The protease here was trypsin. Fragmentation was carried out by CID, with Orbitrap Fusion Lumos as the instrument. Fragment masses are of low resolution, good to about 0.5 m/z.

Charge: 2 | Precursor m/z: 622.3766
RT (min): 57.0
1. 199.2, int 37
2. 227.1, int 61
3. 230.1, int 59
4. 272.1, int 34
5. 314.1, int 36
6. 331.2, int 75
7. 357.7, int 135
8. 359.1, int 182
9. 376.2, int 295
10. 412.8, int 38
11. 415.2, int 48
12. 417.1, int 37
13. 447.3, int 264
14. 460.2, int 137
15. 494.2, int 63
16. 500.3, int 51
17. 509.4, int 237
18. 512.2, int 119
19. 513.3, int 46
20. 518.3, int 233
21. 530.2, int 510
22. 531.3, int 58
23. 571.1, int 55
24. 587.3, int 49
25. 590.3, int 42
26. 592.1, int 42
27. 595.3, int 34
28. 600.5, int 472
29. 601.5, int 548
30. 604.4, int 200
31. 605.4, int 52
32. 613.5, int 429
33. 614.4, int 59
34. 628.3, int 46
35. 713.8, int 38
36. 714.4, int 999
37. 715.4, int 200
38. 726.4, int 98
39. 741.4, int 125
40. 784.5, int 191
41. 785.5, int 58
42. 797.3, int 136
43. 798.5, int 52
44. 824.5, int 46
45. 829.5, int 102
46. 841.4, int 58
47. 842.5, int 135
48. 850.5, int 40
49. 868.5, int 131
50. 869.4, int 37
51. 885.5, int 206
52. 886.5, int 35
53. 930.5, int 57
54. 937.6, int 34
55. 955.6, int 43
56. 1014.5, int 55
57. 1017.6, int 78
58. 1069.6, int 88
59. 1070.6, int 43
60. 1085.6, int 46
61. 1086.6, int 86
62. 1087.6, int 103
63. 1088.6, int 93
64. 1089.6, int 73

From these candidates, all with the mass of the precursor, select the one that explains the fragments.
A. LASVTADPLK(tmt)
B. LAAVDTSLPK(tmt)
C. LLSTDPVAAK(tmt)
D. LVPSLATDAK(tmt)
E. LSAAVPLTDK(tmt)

Choose C, LLSTDPVAAK(tmt). Matching b and y ions: 4 for A, 4 for B, 16 for C, 4 for D and 4 for E.

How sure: very high, 99%
Fragment assignments: 199.2 a2, 227.1 b2, 314.1 b3, 357.7 y5++, 359.1 y1-NH3, 376.2 y1, 447.3 y2, 509.4 y8++, 512.2 b5-H2O, 513.3 b5-H2O iso1, 518.3 y3, 530.2 b5, 531.3 b5 iso1, 613.5 precursor-H2O++, 714.4 y5, 715.4 y5 iso1, 726.4 b7, 797.3 b8, 798.5 b8 iso1, 829.5 y6, 850.5 b9-H2O, 868.5 b9, 869.4 b9 iso1, 930.5 y7, 1017.6 y8